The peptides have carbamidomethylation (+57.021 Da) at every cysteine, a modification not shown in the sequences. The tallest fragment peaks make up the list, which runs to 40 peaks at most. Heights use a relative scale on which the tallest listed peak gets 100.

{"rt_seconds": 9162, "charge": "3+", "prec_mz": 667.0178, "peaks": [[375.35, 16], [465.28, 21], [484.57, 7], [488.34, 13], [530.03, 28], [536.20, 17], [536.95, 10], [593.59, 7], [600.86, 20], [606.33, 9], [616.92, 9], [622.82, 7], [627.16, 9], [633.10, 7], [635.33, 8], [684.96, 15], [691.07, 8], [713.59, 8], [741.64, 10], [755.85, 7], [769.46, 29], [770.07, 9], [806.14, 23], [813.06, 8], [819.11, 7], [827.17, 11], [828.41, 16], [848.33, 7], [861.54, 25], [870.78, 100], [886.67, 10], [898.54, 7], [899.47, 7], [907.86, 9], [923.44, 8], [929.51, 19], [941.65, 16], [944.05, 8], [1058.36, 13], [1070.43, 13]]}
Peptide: QSVIGDIDIECPALLDLK [probable]
Monoisotopic mass: 1998.0343 Da
Explained intensity: 60%
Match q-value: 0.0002
From protein: Acyl-CoA-binding domain-containing protein 7 (ACBD7, Q3SZF0)
Order not shown by the fragments: Q1-D8, P12-L14, L17-K18
Fragment matches: 870.78 b16 2+ | 769.46 y7 | 530.03 y9 2+ | 861.54 b16-H2O 2+ | 465.28 y8 2+ | 929.51 y8 | 536.20 b10 2+ | 375.35 y3 | 941.65 b9 | 828.41 b8 | 1058.36 y9 | 488.34 y4 | 1070.43 b10 | 691.07 b13-H2O 2+ | 813.06 b15 2+ | 923.44 b9-H2O

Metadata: The sample material stems from Bos taurus. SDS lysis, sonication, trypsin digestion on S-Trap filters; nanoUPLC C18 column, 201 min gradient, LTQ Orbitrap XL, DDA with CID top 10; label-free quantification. The sample: material: brain cortex; health: healthy; treatment: adult (7-12 years). For digestion, trypsin was used. Frag. method: CID. Fragment m/z values are accurate only to about 0.5.